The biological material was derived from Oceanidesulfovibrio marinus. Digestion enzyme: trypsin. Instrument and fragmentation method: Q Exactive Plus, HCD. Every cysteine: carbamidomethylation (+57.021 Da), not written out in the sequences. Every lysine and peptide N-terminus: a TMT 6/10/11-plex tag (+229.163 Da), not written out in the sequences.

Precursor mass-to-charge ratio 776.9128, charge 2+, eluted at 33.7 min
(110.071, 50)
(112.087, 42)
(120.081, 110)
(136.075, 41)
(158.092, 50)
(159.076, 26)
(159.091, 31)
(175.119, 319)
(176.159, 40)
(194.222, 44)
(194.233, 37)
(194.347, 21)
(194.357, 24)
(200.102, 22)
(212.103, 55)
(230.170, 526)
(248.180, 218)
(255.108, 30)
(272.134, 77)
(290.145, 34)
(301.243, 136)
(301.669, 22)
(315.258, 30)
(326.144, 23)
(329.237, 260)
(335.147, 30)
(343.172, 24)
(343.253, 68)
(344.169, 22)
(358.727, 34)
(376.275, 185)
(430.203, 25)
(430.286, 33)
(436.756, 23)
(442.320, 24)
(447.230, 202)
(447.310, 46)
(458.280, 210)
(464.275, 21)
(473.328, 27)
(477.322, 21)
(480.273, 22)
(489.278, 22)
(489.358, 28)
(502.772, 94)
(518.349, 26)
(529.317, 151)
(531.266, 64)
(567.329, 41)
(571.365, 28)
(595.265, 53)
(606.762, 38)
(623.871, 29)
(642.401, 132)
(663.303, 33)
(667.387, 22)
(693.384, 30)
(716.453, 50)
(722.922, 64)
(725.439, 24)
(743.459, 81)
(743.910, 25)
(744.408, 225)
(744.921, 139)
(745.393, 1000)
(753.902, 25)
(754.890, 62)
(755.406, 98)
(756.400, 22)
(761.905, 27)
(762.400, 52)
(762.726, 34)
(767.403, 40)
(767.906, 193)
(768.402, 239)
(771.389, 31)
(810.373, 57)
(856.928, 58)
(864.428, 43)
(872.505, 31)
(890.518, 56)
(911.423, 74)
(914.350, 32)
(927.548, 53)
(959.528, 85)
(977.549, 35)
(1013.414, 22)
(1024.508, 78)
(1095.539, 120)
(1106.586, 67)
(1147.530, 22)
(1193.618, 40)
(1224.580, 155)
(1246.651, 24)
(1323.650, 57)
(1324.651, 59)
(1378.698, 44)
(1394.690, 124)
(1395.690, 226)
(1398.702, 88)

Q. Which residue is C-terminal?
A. R = arginine.

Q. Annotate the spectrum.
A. 112.087 (imm. R-NH3); 120.081 (imm. F); 158.092 (y1-NH3+); 175.119 (y1+); 230.170 (tag ion); 272.134 (y2-NH3+); 301.243 (a1+); 329.237 (b1+); 343.172 (y3-NH3+); 430.203 (y4-NH3+); 430.286 (a2+); 447.230 (y4+); 458.280 (b2+); 529.317 (b3+); 642.401 (b4+); 663.303 (y6+); 725.439 (b5-H2O+); 767.906 (p-H2O++); 768.402 (p-NH3++); 810.373 (y7+); 872.505 (b6-H2O+); 890.518 (b6+); 911.423 (y8+); 959.528 (b7-H2O+); 977.549 (b7+); 1024.508 (y9+); 1095.539 (y10+); 1106.586 (b8+); 1193.618 (b9+); 1224.580 (y11+); 1246.651 (b10-H2O+); 1378.698 (b11+)

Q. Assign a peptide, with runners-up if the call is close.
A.
1. VEALTFSESANR (prob. 99%)

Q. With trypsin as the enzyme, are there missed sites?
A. None present.

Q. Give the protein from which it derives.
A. asparagine synthase (glutamine-hydrolyzing) (DQK91_17550, A0A6P1ZE05), residues 271 to 282.

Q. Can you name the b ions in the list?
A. b1, b2, b3, b4, b6, b7, b8, b9 and b11.